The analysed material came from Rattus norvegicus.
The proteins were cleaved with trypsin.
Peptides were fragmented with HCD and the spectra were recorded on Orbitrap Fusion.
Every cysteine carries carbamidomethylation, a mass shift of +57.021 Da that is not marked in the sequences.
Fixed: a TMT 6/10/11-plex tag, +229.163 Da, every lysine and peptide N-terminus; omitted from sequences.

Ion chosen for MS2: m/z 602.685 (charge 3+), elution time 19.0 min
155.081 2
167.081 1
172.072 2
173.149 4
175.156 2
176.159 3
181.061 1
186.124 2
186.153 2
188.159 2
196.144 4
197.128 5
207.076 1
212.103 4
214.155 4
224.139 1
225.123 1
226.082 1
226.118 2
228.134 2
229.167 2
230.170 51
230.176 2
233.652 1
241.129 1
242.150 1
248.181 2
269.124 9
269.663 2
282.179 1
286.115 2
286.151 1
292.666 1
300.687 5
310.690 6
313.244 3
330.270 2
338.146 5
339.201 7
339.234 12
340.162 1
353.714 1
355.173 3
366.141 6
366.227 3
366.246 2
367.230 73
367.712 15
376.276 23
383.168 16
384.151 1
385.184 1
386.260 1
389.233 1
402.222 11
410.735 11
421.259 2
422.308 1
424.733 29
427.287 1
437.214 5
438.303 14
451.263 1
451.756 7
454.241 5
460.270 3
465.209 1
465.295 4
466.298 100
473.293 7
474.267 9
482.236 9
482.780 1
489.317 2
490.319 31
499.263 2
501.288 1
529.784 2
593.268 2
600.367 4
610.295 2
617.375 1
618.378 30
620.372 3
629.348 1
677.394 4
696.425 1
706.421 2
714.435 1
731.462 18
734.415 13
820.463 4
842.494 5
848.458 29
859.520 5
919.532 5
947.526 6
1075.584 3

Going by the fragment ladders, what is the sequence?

The 3+ precursor at m/z 602.685 corresponds to a neutral mass of 1805.033 Da.

With water plus a proton (19.018) as the starting point, the y ladder from the C-terminus reads:
y1 376.276: +357.258 = K(+229.16)
y2 490.319: +114.043 = N
y3 618.378: +128.059 = Q
y4 731.462: +113.084 = L/I
y5 859.520: +128.058 = Q
Beyond the last y ion, up to the whole peptide (MH+): 946.52 = a gap, not read here

b series, read from the N-terminus, starting from a proton (1.007):
b1 367.230: +366.223 = H with the terminal +229.16
b2 466.298: +99.068 = V
b4 620.372: +154.074 = possibly G + P (order not shown)
b5 677.394: +57.022 = G
b6 734.415: +57.021 = G
b7 848.458: +114.043 = N
b8 947.526: +99.068 = V
b9 1075.584: +128.058 = Q

So far the sequence reads HV[154.074 Da]GGNVQLQNK, with masses in place of the unread parts. Leu and Ile weigh the same, so both are written L.

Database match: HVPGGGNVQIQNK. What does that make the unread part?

154.074: PG, 154.074 by calculation
The peptide's calculated mass is 1805.031 Da.

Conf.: 0.99
Peak identities:
| m/z | ion |
|---|---|
| 155.081 | PG internal |
| 172.072 | GN internal |
| 197.128 | VP internal |
| 212.103 | PGG internal |
| 214.155 | QI-28 internal |
| 228.134 | VQ internal |
| 230.170 | whole tag |
| 233.652 | b2^2 |
| 242.150 | QI internal |
| 269.124 | PGGG internal |
| 282.179 | b3^2 |
| 286.115 | GGGN internal |
| 310.690 | b4^2 |
| 339.201 | b5^2 |
| 339.234 | a1 |
| 367.230 | b1 |
| 367.712 | b6^2 |
| 376.276 | y1 |
| 383.168 | PGGGN internal |
| 424.733 | b7^2 |
| 438.303 | a2 |
| 466.298 | b2 |
| 473.293 | y2-17 |
| 474.267 | b8^2 |
| 482.236 | PGGGNV internal |
| 490.319 | y2 |
| 529.784 | b9-17^2 |
| 600.367 | y3-18 |
| 618.378 | y3 |
| 620.372 | b4 |
| 677.394 | b5 |
| 706.421 | a6 |
| 714.435 | y4-17 |
| 731.462 | y4 |
| 734.415 | b6 |
| 820.463 | a7 |
| 842.494 | y5-17 |
| 848.458 | b7 |
| 859.520 | y5 |
| 919.532 | a8 |
| 947.526 | b8 |
| 1075.584 | b9 |